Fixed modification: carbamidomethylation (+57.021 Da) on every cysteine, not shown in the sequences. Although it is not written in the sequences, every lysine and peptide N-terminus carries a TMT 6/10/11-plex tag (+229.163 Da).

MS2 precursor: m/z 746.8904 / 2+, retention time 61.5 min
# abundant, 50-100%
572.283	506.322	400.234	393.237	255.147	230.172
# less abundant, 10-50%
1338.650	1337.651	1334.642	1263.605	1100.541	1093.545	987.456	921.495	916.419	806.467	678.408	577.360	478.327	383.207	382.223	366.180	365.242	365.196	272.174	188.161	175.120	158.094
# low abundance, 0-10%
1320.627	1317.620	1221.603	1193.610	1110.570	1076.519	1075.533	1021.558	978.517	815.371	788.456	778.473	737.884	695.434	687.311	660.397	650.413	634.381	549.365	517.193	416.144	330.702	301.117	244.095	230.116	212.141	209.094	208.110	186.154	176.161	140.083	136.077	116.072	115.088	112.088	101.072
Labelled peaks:
101.07,immonium Q
112.09,immonium R-17
136.08,immonium Y
158.09,y1-17
175.12,y1
230.12,internal-TQ
230.17,tag ion
244.10,internal-QD
255.15,y2-17
272.17,y2
301.12,internal-QDG
365.24,a1
382.22,y3-18
383.21,y3-17
393.24,b1
400.23,y3
416.14,internal-QDGD
478.33,a2
506.32,b2
549.37,a3
572.28,y5
577.36,b3
650.41,a4
660.40,b4-18
678.41,b4
687.31,y6
737.88,prec-18^2
778.47,a5
788.46,b5-18
806.47,b5
815.37,y7
916.42,y8
921.50,b6
978.52,b7
987.46,y9
1075.53,b8-18
1076.52,b8-17
1093.55,b8
1100.54,y10
1193.61,a9
1221.60,b9
Hits:
1) YLATQDGDQPR, 99%
Molecular formula: C61[13C]4H102N17[15N]O22 | Monoisotopic mass: 1491.7521 Da | Explained intensity: 81% | Protein: Pyridoxamine 5'-phosphate oxidase-related FMN-binding (Dhaf_2119, B8FS17) | Taxon: Desulfitobacterium hafniense | Cleavage: one end was not made by the enzyme | Residues the ladder does not order: none

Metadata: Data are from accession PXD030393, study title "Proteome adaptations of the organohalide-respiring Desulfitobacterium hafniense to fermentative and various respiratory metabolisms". In terms of species, the sample is from Desulfitobacterium hafniense DCB-2. Sample details: strain: DCB-2; material: cells; extract: OFF-Gel peptide fraction; fraction: 01. The digest was prepared with trypsin. Spectra from Orbitrap Fusion Lumos, fragmentation method HCD.